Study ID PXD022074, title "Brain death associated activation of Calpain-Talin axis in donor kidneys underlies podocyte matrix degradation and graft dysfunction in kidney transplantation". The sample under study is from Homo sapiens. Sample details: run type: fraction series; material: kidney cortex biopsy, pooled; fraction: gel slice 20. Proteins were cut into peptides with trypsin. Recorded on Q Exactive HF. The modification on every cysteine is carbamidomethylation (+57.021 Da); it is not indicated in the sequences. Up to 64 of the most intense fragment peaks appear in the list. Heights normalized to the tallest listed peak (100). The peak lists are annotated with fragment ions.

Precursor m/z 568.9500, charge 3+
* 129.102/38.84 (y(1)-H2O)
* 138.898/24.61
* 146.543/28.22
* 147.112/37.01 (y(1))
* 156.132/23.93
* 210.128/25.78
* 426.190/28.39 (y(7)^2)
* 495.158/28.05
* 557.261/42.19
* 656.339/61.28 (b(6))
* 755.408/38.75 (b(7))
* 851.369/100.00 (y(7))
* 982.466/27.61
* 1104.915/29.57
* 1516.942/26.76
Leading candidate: GRVEDVVVSDECRGK
Probability correct: 90%
Formula: C68H117N23O26S; Calculated mass: 1703.8261 Da; Intensity explained: 54%; Bond coverage: 4 of 14; Protein match: Glucosamine 6-phosphate N-acetyltransferase (GNPNAT1, Q96EK6); Residues: 117-131; Neutral mass: 1703.828 Da; Order not shown by the fragments: G1-V6, S9-G14